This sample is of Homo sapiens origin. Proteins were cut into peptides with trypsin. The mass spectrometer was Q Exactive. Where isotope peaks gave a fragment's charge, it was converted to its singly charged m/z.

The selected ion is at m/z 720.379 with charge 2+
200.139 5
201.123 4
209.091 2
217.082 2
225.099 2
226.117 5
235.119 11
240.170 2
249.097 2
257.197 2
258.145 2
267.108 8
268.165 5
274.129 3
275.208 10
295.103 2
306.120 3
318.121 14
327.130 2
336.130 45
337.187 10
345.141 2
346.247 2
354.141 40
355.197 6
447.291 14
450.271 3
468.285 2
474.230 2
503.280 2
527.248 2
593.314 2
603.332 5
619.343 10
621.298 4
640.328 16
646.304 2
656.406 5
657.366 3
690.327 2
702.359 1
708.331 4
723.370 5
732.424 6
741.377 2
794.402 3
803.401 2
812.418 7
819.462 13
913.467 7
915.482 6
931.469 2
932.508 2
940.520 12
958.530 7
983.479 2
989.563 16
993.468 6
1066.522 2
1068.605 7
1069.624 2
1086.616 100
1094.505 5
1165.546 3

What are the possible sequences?
SEHPGLSIGDTAKK
ID confidence: 99%

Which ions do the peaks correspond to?
1086.616 y11, 336.130 b3-H2O, 354.141 b3, 989.563 y10, 447.291 y4, 819.462 y8, 235.119 internal-HP, 275.208 y2, 619.343 y6, 267.108 internal-EH, 1068.605 y11-H2O, 355.197 internal-PGLS, 993.468 b10, 732.424 y7, 1094.505 b11, 200.139 internal-AK, 268.165 internal-PGL, 603.332 y12-H2O++, 621.298 b6, 708.331 b7, 201.123 internal-LS, 1165.546 b12, 468.285 internal-PGLSI, 258.145 internal-GLS, 690.327 b7-H2O, 1066.522 a11, 346.247 y3, 803.401 b8-H2O, 257.197 y2-H2O, 217.082 b2, 249.097 internal-EH-H2O, 345.141 internal-GDTA

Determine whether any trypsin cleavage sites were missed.
The sequence shows 1: after K13.